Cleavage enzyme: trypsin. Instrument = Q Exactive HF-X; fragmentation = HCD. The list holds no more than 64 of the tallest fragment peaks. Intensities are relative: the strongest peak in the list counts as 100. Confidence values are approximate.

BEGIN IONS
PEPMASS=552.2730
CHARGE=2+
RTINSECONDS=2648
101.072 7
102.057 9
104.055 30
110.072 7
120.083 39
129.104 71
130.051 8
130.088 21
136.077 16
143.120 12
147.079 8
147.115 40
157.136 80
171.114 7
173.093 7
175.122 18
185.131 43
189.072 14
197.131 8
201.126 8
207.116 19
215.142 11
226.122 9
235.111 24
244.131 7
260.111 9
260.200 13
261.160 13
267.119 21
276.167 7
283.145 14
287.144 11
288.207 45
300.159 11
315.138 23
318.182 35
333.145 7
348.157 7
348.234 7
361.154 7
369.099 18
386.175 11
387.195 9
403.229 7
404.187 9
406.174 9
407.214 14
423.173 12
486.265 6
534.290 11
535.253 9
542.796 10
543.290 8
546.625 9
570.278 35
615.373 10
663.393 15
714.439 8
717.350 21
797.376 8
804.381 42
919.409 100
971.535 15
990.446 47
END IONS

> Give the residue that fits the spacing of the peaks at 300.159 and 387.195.
The two peaks differ by 87.036; this matches serine (S), residue mass 87.032.

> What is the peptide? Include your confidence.
* LADSFYMTR, probability 99%

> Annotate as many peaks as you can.
104.06 imm M, 120.08 imm F, 136.08 imm Y, 157.14 a2, 175.12 y1, 185.13 b2, 207.12 int(SF-CO), 235.11 int(SF), 276.17 y2, 300.16 b3, 387.20 b4, 407.21 y3, 570.28 y4, 717.35 y5, 804.38 y6, 919.41 y7, 990.45 y8

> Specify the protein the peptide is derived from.
MarR family transcriptional regulator (RAK27_12040, A0AAW9JRL5, Carnobacterium maltaromaticum), residues 55 to 63.

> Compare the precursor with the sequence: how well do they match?
Calculation gives m/z 552.2631, hence an error of +17.9 ppm.

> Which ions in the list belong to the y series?
y1, y2, y3, y4, y5, y6, y7 and y8.